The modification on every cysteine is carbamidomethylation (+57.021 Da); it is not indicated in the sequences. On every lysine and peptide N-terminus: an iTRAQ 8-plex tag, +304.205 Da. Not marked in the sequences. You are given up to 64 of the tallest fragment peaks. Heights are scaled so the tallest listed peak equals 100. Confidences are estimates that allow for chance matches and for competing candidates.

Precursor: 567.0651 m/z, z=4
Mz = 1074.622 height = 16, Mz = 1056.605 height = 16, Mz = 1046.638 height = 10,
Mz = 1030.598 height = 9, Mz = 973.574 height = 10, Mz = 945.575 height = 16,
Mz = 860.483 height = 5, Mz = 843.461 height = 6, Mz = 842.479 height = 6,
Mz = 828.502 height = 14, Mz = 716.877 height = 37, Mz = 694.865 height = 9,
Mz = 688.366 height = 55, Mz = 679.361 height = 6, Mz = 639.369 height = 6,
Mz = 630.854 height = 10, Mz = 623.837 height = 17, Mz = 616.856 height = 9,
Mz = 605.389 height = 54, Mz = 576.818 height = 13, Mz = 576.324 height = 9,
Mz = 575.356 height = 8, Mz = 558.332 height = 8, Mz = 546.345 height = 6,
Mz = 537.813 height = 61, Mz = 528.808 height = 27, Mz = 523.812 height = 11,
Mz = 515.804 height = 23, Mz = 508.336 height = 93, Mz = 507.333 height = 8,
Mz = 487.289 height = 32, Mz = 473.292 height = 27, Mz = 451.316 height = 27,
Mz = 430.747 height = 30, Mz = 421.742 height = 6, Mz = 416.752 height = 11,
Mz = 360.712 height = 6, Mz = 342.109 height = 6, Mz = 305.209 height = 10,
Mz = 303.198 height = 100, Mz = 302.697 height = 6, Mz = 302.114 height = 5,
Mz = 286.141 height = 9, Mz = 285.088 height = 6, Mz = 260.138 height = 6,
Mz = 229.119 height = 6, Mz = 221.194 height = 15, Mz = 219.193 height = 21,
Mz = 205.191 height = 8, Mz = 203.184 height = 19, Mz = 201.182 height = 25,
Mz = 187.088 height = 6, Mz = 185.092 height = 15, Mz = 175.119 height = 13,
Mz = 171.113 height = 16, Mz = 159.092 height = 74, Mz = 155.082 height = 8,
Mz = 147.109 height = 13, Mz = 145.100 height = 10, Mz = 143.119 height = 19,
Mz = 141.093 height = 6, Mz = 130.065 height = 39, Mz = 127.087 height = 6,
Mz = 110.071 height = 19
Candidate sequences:
1. NRPTSITWDGLDPGK	99%
Mods: only the fixed ones
Error: -2.7 ppm
Matched intensity: 67%
Backbone bonds with an ion: 11 of 14
Precursor neutral mass: 2264.231 Da
Order not shown by the fragments: N1-R2, P3-S5
Annotated peaks:
Mz = 1074.622 height = 16 assignment = b(7), Mz = 1056.605 height = 16 assignment = b(7)-H2O, Mz = 1046.638 height = 10 assignment = n/a,
Mz = 1030.598 height = 9 assignment = n/a, Mz = 973.574 height = 10 assignment = b(6), Mz = 945.575 height = 16 assignment = a(6),
Mz = 860.483 height = 5 assignment = b(5), Mz = 843.461 height = 6 assignment = b(5)-NH3, Mz = 842.479 height = 6 assignment = b(5)-H2O,
Mz = 828.502 height = 14 assignment = n/a, Mz = 716.877 height = 37 assignment = b(10)++, Mz = 694.865 height = 9 assignment = y(10)-NH3++,
Mz = 688.366 height = 55 assignment = b(9)++, Mz = 679.361 height = 6 assignment = b(9)-H2O++, Mz = 639.369 height = 6 assignment = n/a,
Mz = 630.854 height = 10 assignment = b(8)++, Mz = 623.837 height = 17 assignment = n/a, Mz = 616.856 height = 9 assignment = n/a,
Mz = 605.389 height = 54 assignment = y(3), Mz = 576.818 height = 13 assignment = n/a, Mz = 576.324 height = 9 assignment = n/a,
Mz = 575.356 height = 8 assignment = b(2), Mz = 558.332 height = 8 assignment = b(2)-NH3, Mz = 546.345 height = 6 assignment = n/a,
Mz = 537.813 height = 61 assignment = b(7)++, Mz = 528.808 height = 27 assignment = b(7)-H2O++, Mz = 523.812 height = 11 assignment = n/a,
Mz = 515.804 height = 23 assignment = n/a, Mz = 508.336 height = 93 assignment = y(2), Mz = 507.333 height = 8 assignment = n/a,
Mz = 487.289 height = 32 assignment = b(6)++, Mz = 473.292 height = 27 assignment = n/a, Mz = 451.316 height = 27 assignment = y(1),
Mz = 430.747 height = 30 assignment = b(5)++, Mz = 421.742 height = 6 assignment = b(5)-H2O++, Mz = 416.752 height = 11 assignment = n/a,
Mz = 360.712 height = 6 assignment = y(4)++, Mz = 342.109 height = 6 assignment = n/a, Mz = 305.209 height = 10 assignment = tag ion,
Mz = 303.198 height = 100 assignment = y(3)++, Mz = 302.697 height = 6 assignment = n/a, Mz = 302.114 height = 5 assignment = int. WD,
Mz = 286.141 height = 9 assignment = int. PTS, Mz = 285.088 height = 6 assignment = n/a, Mz = 260.138 height = 6 assignment = n/a,
Mz = 229.119 height = 6 assignment = int. LD, Mz = 221.194 height = 15 assignment = n/a, Mz = 219.193 height = 21 assignment = n/a,
Mz = 205.191 height = 8 assignment = n/a, Mz = 203.184 height = 19 assignment = n/a, Mz = 201.182 height = 25 assignment = n/a,
Mz = 187.088 height = 6 assignment = n/a, Mz = 185.092 height = 15 assignment = n/a, Mz = 175.119 height = 13 assignment = n/a,
Mz = 171.113 height = 16 assignment = int. GL, Mz = 159.092 height = 74 assignment = W immonium, Mz = 155.082 height = 8 assignment = int. PG,
Mz = 147.109 height = 13 assignment = n/a, Mz = 145.100 height = 10 assignment = n/a, Mz = 143.119 height = 19 assignment = int. GL-CO,
Mz = 141.093 height = 6 assignment = n/a, Mz = 130.065 height = 39 assignment = n/a, Mz = 127.087 height = 6 assignment = int. PG-CO,
Mz = 110.071 height = 19 assignment = n/a

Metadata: The biological source of the sample is Capra hircus. Enzymatic digestion was performed using trypsin. Instrument of acquisition: Q Exactive HF.